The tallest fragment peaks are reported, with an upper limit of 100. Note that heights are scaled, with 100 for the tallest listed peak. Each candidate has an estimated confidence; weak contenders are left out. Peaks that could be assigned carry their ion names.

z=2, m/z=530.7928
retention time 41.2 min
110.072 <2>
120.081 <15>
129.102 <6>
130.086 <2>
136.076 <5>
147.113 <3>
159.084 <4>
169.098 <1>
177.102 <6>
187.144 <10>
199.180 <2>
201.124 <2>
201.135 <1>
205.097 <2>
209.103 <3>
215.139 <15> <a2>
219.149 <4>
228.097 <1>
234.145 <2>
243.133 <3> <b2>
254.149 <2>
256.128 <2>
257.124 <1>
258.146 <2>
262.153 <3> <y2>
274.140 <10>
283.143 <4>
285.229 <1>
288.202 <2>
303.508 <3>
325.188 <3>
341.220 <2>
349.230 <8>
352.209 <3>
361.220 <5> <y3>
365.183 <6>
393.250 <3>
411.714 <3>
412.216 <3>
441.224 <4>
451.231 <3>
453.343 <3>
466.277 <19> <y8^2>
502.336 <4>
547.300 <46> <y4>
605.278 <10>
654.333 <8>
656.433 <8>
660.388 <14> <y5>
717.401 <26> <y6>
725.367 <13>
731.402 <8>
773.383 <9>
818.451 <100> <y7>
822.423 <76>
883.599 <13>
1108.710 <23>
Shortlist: {"EITGLWVSR": "99%"}
Molecular formula: C48H77N13O14 | Calculated mass: 1059.5713 Da | Protein: glycine--tRNA ligase (CHLRE_10g433000v5, A0A2K3D9Z9) | Location: 364-372 | Observed mass: 1059.571 Da
Likely interfering peptide: TIFVTGFPANVHER (3+), giving y3 441.224, y5 654.333, y6 725.367, y7 822.423

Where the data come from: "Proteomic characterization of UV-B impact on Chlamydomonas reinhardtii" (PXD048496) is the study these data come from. The sample is from Chlamydomonas reinhardtii. Sample conditions: material: cells, membrane-enriched pellet; treatment: control (UV-B blocked); time: 16 h; medium: High Salt Medium. Digest: trypsin. The instrument was Q Exactive HF.